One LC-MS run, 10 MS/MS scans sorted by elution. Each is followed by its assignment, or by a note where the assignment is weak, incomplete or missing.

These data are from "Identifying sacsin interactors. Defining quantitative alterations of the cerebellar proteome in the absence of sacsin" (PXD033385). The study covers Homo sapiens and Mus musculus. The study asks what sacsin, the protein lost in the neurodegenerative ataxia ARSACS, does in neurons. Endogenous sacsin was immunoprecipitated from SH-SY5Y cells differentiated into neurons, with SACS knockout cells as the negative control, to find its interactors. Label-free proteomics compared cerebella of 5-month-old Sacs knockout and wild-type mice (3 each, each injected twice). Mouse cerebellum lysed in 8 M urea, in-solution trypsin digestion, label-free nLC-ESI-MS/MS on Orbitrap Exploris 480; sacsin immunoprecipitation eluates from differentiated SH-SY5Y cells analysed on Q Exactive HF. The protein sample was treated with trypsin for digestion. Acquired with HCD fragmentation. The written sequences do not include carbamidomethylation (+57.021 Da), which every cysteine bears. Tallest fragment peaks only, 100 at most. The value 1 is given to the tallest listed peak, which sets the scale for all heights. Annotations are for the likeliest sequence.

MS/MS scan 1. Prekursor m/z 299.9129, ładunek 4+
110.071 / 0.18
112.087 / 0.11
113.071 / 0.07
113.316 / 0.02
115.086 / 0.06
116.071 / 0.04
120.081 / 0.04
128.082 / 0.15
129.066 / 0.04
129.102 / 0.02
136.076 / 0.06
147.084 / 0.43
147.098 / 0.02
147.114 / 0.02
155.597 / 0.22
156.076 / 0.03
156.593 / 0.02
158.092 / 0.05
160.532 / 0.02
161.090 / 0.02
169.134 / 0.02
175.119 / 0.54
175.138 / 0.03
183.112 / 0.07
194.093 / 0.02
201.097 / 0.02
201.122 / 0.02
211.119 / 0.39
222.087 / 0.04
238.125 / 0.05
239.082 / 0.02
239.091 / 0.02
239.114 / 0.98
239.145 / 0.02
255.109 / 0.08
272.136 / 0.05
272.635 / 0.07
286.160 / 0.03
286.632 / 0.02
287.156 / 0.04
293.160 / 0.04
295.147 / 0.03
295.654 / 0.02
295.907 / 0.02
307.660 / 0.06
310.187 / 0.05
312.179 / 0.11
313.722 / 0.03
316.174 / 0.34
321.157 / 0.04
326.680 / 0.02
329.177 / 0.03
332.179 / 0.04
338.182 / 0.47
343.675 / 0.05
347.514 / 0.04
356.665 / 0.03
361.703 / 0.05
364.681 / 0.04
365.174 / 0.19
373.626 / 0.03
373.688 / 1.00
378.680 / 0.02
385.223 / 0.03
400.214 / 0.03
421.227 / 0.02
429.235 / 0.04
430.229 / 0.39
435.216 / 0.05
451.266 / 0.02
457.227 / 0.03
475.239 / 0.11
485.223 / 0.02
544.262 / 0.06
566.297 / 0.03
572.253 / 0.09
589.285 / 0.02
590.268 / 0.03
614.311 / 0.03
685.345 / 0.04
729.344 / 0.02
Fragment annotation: none
Best candidate: unidentified

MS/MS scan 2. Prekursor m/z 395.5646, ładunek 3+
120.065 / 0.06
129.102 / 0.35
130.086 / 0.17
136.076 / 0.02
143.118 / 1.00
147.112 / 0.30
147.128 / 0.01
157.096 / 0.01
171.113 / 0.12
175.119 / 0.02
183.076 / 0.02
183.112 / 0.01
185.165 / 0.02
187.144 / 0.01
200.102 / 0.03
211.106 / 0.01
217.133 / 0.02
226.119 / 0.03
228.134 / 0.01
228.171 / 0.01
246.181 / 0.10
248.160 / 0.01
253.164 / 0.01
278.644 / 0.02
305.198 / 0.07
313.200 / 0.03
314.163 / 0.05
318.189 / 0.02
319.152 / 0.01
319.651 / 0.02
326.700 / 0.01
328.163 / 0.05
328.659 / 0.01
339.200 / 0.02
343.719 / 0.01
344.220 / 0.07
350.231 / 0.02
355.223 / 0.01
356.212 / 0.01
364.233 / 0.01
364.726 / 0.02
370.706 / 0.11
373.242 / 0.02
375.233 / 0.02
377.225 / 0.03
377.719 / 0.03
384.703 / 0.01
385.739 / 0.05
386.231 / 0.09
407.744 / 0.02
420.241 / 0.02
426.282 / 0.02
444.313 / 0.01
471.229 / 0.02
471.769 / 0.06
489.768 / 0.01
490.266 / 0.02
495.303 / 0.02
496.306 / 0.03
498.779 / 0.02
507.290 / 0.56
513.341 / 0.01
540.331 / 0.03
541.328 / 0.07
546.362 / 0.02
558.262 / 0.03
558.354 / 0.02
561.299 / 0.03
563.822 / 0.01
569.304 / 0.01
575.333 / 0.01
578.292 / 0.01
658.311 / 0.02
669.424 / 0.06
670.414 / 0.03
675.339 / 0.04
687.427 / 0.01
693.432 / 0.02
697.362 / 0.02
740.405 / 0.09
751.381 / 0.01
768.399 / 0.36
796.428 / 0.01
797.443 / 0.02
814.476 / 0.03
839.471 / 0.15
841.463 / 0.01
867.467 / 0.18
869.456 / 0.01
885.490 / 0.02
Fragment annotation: y1-H2O = 129.102; y1-NH3 = 130.086; a2 = 143.118; y1 = 147.112; b2 = 171.113; internal AQ = 200.102; y2-H2O = 228.171; y2 = 246.181; y6++ = 350.231; y7++ = 407.744; internal AQDR = 471.229; y8++ = 471.769; y9-NH3++ = 498.779; y9++ = 507.290; y7-NH3 = 797.443; y7 = 814.476
Best candidate: GIAQDRSPLVK as its M+1 isotope (confidence 99%)
Molecular formula: C51H90N16O16 | Theoretical neutral mass: 1182.6721 Da | Share of listed intensity explained: 53% | Bonds covered: 6 of 10 | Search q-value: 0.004

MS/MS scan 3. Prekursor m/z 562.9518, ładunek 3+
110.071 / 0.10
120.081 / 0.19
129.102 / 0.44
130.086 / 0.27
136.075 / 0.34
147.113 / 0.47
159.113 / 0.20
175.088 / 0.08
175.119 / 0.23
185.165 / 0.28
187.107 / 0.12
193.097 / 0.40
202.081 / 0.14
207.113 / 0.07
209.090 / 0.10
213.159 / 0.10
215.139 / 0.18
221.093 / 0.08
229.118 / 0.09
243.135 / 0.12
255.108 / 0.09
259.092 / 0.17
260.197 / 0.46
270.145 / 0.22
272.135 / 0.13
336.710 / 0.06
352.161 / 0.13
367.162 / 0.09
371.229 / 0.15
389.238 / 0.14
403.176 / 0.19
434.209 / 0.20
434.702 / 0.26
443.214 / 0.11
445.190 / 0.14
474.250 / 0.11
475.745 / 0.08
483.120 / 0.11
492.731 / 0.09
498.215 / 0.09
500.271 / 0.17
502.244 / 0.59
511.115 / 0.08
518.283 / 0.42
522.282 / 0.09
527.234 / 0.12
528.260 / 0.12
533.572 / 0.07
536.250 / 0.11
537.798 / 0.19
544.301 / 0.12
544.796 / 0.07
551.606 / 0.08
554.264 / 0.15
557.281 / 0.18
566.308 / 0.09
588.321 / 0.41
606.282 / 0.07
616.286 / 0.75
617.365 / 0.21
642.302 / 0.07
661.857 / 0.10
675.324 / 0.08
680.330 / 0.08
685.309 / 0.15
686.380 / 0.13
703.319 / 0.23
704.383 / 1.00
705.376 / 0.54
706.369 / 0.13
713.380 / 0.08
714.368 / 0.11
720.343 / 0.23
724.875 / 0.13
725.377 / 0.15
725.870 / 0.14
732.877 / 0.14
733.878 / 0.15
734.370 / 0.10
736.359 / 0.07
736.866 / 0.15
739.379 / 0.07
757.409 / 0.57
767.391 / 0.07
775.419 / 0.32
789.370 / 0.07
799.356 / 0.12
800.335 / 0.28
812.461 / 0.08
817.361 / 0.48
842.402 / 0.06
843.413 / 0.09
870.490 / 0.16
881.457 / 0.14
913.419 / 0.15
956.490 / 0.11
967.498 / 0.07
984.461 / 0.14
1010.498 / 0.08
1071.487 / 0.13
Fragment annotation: none
Best candidate: not identified

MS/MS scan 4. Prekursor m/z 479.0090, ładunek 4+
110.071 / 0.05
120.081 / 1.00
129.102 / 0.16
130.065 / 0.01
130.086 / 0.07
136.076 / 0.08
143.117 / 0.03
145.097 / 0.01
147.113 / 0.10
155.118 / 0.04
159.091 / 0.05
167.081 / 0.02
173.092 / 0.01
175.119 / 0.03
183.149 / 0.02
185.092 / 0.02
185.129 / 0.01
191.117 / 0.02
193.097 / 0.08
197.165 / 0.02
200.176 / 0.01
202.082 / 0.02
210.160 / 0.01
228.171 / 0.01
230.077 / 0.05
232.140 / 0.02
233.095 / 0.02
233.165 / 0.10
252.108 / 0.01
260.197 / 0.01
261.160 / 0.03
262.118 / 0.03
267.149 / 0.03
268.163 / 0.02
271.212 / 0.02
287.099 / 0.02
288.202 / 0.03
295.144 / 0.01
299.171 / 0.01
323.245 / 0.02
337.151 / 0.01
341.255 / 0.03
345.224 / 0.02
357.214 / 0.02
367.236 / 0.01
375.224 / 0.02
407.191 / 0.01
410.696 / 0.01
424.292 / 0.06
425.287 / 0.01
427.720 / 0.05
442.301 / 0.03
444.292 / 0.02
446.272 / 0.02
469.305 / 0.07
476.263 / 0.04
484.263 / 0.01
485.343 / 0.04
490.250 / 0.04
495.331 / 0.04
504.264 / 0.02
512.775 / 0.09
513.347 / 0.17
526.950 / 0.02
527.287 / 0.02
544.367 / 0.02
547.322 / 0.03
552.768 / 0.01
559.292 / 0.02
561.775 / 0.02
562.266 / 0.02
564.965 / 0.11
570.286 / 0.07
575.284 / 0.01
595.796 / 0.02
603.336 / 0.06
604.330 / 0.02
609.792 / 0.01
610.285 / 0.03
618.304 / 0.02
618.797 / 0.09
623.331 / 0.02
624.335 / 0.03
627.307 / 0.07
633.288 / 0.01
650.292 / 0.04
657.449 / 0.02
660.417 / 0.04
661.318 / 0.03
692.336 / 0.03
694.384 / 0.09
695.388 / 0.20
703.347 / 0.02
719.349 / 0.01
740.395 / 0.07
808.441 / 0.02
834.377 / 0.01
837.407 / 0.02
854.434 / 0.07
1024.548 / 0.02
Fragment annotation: immonium H = 110.071; immonium F = 120.081; y1-H2O = 129.102; y1-NH3 = 130.086; internal TA-CO = 145.097; y1 = 147.113; internal TA = 173.092; a2 = 200.176; internal ND-CO = 202.082; b2-H2O = 210.160; b2 = 228.171; internal ND = 230.077; internal NH = 252.108; y2 = 260.197; internal FN = 262.118; internal NDG = 287.099; b3-H2O = 323.245; b3 = 341.255; y3-H2O = 357.214; y3 = 375.224; b4-H2O = 424.292; y7++ = 427.720; b4 = 442.301; y8++ = 484.263; a5 = 485.343; y4 = 490.250; b5-H2O = 495.331; y9-NH3++ = 504.264; y9++ = 512.775; b5 = 513.347; y10-NH3++ = 561.775; y10++ = 570.286; y5 = 603.336; y11-H2O++ = 618.304; y11-NH3++ = 618.797; y11++ = 627.307; b6 = 660.417; y12-NH3++ = 692.336; y6 = 740.395; y7-NH3 = 837.407; y7 = 854.434; y9 = 1024.548
Best candidate: KVITAFNDGLNHLDS(fo)LK (confidence 90%)
Molecular formula: C85H137N23O27 | Theoretical neutral mass: 1912.0054 Da | Share of listed intensity explained: 60% | Bonds covered: 15 of 16 | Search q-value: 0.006

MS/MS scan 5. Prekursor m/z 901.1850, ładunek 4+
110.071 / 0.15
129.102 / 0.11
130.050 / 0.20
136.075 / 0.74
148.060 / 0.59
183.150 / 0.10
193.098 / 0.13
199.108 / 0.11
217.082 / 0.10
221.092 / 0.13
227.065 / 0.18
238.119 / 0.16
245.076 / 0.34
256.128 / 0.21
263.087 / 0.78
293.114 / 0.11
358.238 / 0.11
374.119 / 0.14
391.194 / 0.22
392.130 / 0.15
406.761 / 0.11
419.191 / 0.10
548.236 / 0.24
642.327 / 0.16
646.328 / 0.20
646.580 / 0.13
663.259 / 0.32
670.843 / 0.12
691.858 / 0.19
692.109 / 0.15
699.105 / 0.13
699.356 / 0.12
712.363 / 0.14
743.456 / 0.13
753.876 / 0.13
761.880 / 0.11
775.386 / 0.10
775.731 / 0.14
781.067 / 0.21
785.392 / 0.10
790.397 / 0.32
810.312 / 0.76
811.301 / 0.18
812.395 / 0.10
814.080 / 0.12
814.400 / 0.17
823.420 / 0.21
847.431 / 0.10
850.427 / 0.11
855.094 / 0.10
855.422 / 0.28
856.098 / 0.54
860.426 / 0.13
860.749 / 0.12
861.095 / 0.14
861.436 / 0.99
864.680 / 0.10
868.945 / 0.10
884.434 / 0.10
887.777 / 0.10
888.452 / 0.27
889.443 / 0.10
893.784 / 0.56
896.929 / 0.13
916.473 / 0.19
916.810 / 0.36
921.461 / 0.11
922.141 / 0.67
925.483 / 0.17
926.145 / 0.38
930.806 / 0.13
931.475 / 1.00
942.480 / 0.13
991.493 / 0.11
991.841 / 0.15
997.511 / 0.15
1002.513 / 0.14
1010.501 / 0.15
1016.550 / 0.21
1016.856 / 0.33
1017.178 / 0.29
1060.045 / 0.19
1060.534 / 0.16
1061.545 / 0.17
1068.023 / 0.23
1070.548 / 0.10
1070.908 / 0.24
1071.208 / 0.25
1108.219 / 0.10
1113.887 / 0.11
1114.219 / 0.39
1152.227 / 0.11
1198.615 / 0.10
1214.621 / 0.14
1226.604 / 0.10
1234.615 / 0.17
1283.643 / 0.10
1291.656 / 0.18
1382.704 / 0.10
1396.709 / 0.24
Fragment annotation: immonium H = 110.071; y1-H2O = 130.050; immonium Y = 136.075; y1 = 148.060; internal GY-CO = 193.098; internal PT = 199.108; internal GY = 221.092; internal PTG-H2O = 238.119; y2-H2O = 245.076; internal PTG = 256.128; y2 = 263.087; internal YE = 293.114; y3-H2O = 374.119; y3 = 392.130; internal PTGY = 419.191; internal PTGYE = 548.236; internal PTGYED = 663.259; b18+++ = 712.363; b6 = 743.456; b13++ = 761.880; b20+++ = 790.397; y7 = 810.312; b14++ = 812.395; b21+++ = 823.420; b15-NH3++ = 860.426; b22+++ = 861.436; b15++ = 868.945; b23+++ = 893.784; precursor-NH3++++ = 896.929; b24+++ = 931.475; b16++ = 942.480; b26+++ = 997.511; b18++ = 1068.023; b29+++ = 1113.887; b29+++ isotope = 1114.219; b30+++ = 1152.227; b10 = 1214.621; b21++ = 1234.615; b22++ = 1291.656; b24++ = 1396.709
Best candidate: IRTKPFPW(ox)GDGNHTLFHNPHVNPLPTGYEDE (confidence 45%); alternatively IRTKPFPWGDGNH(ox)TLFHNPHVNPLPTGYEDE (confidence 15%); alternatively IRTKPFP(ox)WGDGNHTLFHNPHVNPLPTGYEDE (confidence 10%); alternatively anything else (confidence 30%)
Localization is not certain.

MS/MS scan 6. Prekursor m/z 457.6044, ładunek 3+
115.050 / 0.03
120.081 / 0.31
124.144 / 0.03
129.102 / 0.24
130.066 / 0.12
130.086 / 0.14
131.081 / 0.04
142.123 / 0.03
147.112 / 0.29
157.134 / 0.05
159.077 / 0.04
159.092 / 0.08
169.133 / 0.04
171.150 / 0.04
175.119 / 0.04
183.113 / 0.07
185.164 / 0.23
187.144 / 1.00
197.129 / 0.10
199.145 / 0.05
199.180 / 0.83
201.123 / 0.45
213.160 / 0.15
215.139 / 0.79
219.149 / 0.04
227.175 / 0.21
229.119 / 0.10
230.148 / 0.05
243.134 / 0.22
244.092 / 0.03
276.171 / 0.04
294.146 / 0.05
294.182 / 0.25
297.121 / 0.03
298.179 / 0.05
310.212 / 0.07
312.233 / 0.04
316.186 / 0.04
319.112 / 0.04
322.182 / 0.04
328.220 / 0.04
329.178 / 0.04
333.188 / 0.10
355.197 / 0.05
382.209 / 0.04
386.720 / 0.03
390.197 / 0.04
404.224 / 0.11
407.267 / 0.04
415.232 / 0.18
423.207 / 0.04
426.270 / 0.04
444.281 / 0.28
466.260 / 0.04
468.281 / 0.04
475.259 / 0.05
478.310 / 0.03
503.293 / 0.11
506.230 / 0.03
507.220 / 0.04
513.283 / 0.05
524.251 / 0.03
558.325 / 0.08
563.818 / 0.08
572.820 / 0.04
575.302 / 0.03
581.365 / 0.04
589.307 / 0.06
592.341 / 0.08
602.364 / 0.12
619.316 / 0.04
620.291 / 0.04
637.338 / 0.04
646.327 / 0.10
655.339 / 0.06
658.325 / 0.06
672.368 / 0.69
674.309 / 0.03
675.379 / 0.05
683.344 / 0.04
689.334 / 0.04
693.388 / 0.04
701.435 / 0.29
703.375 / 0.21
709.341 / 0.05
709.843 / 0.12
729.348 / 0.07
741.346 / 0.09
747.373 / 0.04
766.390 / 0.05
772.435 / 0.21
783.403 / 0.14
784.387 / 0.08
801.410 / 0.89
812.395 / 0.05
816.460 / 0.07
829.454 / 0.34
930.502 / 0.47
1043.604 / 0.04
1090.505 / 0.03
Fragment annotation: immonium F = 120.081; y1-H2O = 129.102; y1-NH3 = 130.086; y1 = 147.112; a2 = 199.180; b2 = 227.175; y2-H2O = 276.171; y2 = 294.182; b3-H2O = 310.212; internal TLT = 316.186; b3 = 328.220; internal T(-h2o)NAI = 382.209; y7++ = 386.720; y3 = 407.267; y8++ = 415.232; y10-H2O++ = 513.283; y11-H2O++ = 563.818; y11++ = 572.820; b6-H2O = 581.365; y5 = 592.341; y6 = 675.379; y7 = 772.435; y8 = 829.454; y9 = 930.502
Best candidate: IITLTGPT(-h2o)NAIFK (confidence 85%); alternatively anything else (confidence 15%)
Molecular formula: C65H107N15O17 | Theoretical neutral mass: 1369.7969 Da | Share of listed intensity explained: 32% | Bonds covered: 10 of 12 | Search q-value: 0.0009

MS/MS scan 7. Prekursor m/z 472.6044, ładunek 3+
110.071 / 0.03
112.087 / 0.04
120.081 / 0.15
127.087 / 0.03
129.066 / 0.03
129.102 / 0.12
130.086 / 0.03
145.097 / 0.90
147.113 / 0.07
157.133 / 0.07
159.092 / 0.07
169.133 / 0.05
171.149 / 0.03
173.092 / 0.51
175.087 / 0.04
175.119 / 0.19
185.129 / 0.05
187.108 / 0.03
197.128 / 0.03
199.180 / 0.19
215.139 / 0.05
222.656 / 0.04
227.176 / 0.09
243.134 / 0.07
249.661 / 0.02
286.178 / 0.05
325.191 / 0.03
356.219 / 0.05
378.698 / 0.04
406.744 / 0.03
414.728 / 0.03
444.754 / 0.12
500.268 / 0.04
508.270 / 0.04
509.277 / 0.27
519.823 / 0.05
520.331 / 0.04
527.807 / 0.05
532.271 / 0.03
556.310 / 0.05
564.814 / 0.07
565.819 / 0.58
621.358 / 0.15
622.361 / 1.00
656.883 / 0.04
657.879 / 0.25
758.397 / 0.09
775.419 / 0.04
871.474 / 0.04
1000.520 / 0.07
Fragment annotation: immonium R-NH3 = 112.087; a2 = 145.097; internal AL-CO = 157.133; immonium W = 159.092; b2 = 173.092; y1 = 175.119; internal AL = 185.129; internal LL-CO = 199.180; internal LE-CO = 215.139; y3++ = 222.656; internal LL = 227.176; internal LE = 243.134; b3 = 286.178; internal LLE = 356.219; y6++ = 444.754; y7-H2O++ = 500.268; y7++ = 509.277; y8++ = 565.819; y9++ = 622.361; y10++ = 657.879; y5-NH3 = 758.397; y5 = 775.419; y6-NH3 = 871.474; y7-NH3 = 1000.520
Best candidate: TALLELW(ox)ELRR (confidence 75%); alternatively anything else (confidence 25%)

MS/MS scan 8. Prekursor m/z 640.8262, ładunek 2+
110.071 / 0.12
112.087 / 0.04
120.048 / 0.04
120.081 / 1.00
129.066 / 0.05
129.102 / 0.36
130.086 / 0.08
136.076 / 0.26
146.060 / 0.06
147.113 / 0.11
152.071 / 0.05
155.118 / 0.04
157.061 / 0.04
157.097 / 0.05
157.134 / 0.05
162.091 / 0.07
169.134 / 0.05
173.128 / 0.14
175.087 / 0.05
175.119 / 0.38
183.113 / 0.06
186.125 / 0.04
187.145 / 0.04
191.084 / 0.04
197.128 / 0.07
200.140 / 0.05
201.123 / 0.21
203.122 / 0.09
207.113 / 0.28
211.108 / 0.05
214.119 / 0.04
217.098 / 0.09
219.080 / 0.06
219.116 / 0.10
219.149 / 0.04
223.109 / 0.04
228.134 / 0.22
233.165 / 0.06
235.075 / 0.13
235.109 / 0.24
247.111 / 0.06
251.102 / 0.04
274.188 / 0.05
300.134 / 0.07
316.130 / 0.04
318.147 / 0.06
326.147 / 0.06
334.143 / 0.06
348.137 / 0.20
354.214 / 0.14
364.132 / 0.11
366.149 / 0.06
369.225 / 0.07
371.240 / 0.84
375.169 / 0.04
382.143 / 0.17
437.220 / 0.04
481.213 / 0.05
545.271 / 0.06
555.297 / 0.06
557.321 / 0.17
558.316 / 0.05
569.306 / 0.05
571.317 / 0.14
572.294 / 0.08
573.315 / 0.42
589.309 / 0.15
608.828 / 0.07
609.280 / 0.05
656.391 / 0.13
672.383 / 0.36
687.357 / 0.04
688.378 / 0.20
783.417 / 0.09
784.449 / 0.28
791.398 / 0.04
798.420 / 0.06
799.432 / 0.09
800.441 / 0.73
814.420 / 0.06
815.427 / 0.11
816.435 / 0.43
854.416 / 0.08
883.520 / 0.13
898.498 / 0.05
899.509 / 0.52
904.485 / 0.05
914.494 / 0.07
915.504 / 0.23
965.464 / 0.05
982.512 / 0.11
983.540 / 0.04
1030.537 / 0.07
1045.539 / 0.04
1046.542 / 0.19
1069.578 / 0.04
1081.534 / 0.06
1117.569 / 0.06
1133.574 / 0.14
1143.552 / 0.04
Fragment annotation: immonium R-NH3 = 112.087; immonium F = 120.081; internal PV-CO = 169.134; y1 = 175.119; internal PV = 197.128; internal VQ-CO = 200.140; a2 = 207.113; b2-H2O = 217.098; internal M(ox)V-CO = 219.116; internal VQ = 228.134; internal SM(ox) = 235.075; b2 = 235.109; internal M(ox)V = 247.111; y2 = 274.188; internal W(ox)P = 300.134; internal SM(ox)V-H2O = 316.130; b3-CH4SO = 318.147; internal SM(ox)V = 334.143; y3-NH3 = 354.214; b3-H2O = 364.132; y3 = 371.240; internal M(ox)VQ = 375.169; b3 = 382.143; b4 = 481.213; b5-CH4SO = 545.271; y4 = 573.315; precursor-CH4SO++ = 608.828; y5 = 672.383; y6-NH3 = 783.417; y6 = 800.441; y7 = 899.509; y8 = 1046.542; y9-CH4SO = 1069.578; y9 = 1133.574
Best candidate: FSM(ox)VQVW(ox)PVR (confidence 75%); alternatively anything else (confidence 25%)

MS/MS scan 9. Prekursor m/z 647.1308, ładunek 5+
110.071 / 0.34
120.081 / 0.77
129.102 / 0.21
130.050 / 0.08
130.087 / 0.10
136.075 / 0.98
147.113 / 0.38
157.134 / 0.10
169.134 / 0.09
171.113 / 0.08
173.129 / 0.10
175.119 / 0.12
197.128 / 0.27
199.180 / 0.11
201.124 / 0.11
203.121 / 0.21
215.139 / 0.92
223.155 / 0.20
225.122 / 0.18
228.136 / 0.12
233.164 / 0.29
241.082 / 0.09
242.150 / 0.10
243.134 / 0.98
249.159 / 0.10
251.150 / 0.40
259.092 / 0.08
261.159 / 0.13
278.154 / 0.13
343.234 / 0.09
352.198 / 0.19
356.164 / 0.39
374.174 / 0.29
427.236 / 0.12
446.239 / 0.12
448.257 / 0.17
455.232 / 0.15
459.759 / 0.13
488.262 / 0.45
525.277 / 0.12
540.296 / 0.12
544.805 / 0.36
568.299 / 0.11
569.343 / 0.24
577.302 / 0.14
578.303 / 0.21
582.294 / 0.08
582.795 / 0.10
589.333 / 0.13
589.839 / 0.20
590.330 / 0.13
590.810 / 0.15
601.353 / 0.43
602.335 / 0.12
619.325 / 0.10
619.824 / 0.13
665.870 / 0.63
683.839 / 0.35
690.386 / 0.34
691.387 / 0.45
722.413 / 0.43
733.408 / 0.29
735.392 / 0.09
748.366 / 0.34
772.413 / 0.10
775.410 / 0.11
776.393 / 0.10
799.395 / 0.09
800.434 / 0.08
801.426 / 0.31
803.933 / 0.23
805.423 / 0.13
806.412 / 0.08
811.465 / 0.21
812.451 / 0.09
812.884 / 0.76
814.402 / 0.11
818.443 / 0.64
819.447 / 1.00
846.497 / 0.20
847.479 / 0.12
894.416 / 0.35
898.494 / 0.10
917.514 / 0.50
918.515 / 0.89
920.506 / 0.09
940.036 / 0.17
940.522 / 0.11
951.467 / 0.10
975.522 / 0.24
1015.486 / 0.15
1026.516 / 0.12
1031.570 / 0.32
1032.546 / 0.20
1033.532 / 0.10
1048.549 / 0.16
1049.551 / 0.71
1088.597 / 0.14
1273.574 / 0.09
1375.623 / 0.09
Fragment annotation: immonium H = 110.071; immonium F = 120.081; y1-H2O = 129.102; y1-NH3 = 130.087; immonium Y = 136.075; y1 = 147.113; a2 = 223.155; b2 = 251.150; b3 = 352.198; y8++ = 459.759; y9++ = 488.262; y10++ = 544.805; b10-NH3++ = 582.294; b10-NH3++ isotope = 582.795; b10++ = 590.810; y11++ = 601.353; b11++ = 619.325; b11++ isotope = 619.824; y12++ = 665.870; b12++ = 683.839; y13++ = 722.413; b13++ = 748.366; y20+++ = 776.393; y14++ = 803.933; y7 = 805.423; b14++ = 812.884; b15++ = 894.416; y8 = 918.515; y9 = 975.522; b17++ = 1015.486; y10 = 1088.597
Best candidate: HLTPLGREFEGEEEYLEILGITREQSGK as its M+1 isotope (confidence 99%)
Molecular formula: C142H224N38O48 | Theoretical neutral mass: 3229.6255 Da | Share of listed intensity explained: 42% | Bonds covered: 16 of 27 | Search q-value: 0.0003

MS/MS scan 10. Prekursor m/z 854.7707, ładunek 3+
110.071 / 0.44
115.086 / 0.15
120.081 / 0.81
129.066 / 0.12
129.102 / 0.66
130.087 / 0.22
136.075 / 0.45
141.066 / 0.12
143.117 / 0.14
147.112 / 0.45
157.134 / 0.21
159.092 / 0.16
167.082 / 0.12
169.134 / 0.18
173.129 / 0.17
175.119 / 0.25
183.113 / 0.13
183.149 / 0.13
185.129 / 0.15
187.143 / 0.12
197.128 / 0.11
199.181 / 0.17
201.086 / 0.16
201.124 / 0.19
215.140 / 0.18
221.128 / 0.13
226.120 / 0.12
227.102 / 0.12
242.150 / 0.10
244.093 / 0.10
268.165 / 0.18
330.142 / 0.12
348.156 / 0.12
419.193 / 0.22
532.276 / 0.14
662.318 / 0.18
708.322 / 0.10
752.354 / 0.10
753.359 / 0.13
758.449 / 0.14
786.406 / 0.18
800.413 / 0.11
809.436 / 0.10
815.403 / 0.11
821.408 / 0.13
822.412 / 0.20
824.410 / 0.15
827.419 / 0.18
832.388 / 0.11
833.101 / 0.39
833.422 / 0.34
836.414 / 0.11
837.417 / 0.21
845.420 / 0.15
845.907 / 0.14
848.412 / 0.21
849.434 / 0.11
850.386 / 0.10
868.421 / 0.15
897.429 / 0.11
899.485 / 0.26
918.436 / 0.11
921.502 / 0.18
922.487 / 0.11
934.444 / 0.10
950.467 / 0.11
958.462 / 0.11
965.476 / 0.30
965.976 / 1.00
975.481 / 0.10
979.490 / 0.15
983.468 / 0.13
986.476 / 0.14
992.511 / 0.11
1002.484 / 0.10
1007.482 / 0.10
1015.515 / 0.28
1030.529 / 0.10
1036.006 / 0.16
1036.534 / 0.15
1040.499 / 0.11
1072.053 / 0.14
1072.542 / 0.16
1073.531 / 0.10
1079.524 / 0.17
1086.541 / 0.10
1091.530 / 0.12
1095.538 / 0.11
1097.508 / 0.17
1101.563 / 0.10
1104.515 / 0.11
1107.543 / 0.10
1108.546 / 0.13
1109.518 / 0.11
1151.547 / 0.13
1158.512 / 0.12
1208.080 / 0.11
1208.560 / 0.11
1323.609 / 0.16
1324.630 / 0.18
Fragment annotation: immonium F = 120.081; y1-H2O = 129.102; y1-NH3 = 130.087; y1 = 147.112; b2 = 201.086; b3-H2O = 330.142; b3 = 348.156; b4 = 419.193; b5 = 532.276; y7 = 752.354; y7 isotope = 753.359; y15-H2O++ = 815.403; y15++ = 824.410; y18++ = 965.976; y19++ = 1015.515; y20++ = 1072.053; b23++ = 1208.080
Best candidate: EAFAIVPVSPAEVRDLDFANDASK as its M+1 isotope (confidence 90%)
Molecular formula: C114H177N29O38 | Theoretical neutral mass: 2560.2809 Da | Share of listed intensity explained: 28% | Bonds covered: 8 of 23 | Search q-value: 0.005